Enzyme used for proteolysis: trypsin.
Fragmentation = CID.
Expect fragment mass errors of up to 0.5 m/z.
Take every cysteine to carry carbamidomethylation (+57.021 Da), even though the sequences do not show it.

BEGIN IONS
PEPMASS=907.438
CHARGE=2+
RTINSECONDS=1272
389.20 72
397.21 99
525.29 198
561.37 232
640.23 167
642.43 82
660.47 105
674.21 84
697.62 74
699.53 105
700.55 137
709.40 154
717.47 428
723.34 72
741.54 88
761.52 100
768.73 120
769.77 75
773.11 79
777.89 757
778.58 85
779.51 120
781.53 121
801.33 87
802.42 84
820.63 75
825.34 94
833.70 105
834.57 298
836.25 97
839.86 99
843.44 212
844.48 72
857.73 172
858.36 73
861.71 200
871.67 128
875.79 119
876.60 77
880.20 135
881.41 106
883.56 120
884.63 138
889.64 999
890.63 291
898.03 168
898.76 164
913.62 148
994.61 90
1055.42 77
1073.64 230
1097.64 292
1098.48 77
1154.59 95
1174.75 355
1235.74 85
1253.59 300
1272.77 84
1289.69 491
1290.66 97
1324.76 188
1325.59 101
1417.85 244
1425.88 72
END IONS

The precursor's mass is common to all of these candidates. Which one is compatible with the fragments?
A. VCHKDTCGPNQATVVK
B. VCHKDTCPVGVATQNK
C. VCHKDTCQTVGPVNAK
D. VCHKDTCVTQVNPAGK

B, peptide VCHKDTCPVGVATQNK. The b and y ions that match come to 14 for A, 22 for B, 13 for C and 13 for D.

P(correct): 0.99
Fragment annotation:
1289.69	y12+
717.47	y7+
1174.75	y11+
1253.59	b11+
1097.64	b9+
1417.85	y13+
561.37	y5+
1073.64	y10+
525.29	b4+
1324.76	b12+
640.23	b5+
898.76	parent-H2O++
709.40	y13++
913.62	y9+
700.55	y13-H2O++ or y7-NH3+
883.56	b7-H2O+
699.53	y7-H2O+
660.47	y6+
1325.59	b12+ isotope
397.21	b3+
1290.66	y12+ isotope
1154.59	b10+
741.54	b6+
1235.74	b11-H2O+
1272.77	y12-NH3+
642.43	y6-H2O+
1098.48	b9+ isotope
1055.42	y10-H2O+
858.36	y15++
1425.88	b13+
723.34	b6-H2O+
389.20	y3+